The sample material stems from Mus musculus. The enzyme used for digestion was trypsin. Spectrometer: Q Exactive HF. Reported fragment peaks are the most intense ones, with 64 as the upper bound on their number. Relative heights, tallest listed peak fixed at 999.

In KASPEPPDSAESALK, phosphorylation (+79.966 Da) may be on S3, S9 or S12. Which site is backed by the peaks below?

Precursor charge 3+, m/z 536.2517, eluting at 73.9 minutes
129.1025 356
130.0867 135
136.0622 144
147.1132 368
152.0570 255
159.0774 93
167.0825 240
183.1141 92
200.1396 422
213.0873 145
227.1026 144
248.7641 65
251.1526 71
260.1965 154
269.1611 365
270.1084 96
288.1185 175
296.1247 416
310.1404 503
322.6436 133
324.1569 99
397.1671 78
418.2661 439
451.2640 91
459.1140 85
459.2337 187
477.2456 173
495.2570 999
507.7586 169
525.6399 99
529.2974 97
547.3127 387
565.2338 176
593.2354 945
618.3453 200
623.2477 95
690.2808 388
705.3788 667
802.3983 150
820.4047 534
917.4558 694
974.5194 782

The site of modification is S3; the peptide is KAS[+79.9663]PEPPDSAESALK. Judged by b5 at 593.2354, y7 at 705.3788 and y9 at 917.4558, the fit is to S3 and not to S9. A fit to b5 at 593.2354, y7 at 705.3788 and y9 at 917.4558 is obtained with S3 and not with S12.

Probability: 99%
Peak labels: y1-H2O 129.1025, y1-NH3 130.0867, y1 147.1132, internal-SA 159.0774, b2-NH3 183.1141, b2 200.1396, internal-PD 213.0873, internal-PE 227.1026, y2 260.1965, b3-H3PO4 269.1611, b5-H2O++ 288.1185, internal-PPD 310.1404, internal-PEP 324.1569, y4 418.2661, y9++ 459.2337, b5-H3PO4 495.2570, y10++ 507.7586, y5-H2O 529.2974, y5 547.3127, b5 593.2354, y6 618.3453, b6 690.2808, y7 705.3788, y8-H2O 802.3983, y8 820.4047, y9 917.4558